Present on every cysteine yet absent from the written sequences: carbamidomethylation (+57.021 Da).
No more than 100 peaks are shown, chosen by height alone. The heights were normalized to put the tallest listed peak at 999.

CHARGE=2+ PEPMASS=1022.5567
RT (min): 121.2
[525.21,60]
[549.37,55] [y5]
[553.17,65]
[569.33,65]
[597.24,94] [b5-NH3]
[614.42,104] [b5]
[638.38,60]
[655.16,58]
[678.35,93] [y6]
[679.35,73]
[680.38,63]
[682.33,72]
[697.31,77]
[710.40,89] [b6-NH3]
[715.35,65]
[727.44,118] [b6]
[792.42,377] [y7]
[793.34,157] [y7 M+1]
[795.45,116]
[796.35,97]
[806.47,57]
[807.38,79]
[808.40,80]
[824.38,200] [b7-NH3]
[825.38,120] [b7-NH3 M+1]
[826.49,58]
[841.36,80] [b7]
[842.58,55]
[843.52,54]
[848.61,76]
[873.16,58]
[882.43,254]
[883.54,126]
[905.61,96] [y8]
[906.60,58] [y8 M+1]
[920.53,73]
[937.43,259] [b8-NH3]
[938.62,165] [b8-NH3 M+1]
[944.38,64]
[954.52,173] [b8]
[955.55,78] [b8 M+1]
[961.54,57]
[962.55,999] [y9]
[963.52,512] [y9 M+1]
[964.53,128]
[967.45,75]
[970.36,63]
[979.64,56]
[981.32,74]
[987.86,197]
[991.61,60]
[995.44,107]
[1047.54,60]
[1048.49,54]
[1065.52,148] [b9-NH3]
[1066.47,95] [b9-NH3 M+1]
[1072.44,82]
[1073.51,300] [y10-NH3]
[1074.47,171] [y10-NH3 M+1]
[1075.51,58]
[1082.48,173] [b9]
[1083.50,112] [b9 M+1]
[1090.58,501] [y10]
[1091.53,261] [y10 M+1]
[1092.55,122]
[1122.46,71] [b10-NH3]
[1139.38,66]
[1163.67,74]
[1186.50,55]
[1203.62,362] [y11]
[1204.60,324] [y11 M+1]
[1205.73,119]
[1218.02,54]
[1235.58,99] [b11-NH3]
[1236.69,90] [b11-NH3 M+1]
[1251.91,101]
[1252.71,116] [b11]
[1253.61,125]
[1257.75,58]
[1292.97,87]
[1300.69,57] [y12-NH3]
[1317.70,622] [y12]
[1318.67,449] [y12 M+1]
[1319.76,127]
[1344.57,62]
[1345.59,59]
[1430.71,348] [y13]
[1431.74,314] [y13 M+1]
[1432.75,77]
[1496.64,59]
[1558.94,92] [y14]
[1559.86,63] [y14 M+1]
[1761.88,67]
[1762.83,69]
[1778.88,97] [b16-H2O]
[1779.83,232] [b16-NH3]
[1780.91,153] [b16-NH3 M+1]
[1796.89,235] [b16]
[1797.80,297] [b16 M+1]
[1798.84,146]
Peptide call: LGEWQLNLQGINESTIPK[Label:2H(4)]
Estimated probability: 99%
Molecular formula: C91H142[2H]4N24O29 | Theoretical neutral mass: 2043.0939 Da | Mass error: +2.4 ppm | Share of listed intensity explained: 68% | Bonds covered: 11 of 17 | From protein: Serine/threonine-protein kinase mTOR (MTOR, P42345)

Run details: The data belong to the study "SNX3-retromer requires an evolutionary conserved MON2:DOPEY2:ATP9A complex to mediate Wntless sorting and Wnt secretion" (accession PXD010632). Sample source (organism): Homo sapiens. Recorded for this sample: strain: RPE-1; material: cell lysate; extract: GFP nanotrap immunoprecipitation; silac channels: GFP (light), GFP-SNX3 (medium), GFP-SNX12 (heavy). Digestion: trypsin. MS instrument: LTQ Orbitrap Velos | fragmentation: CID. Low-resolution MS/MS; allow 0.5 m/z on fragment masses.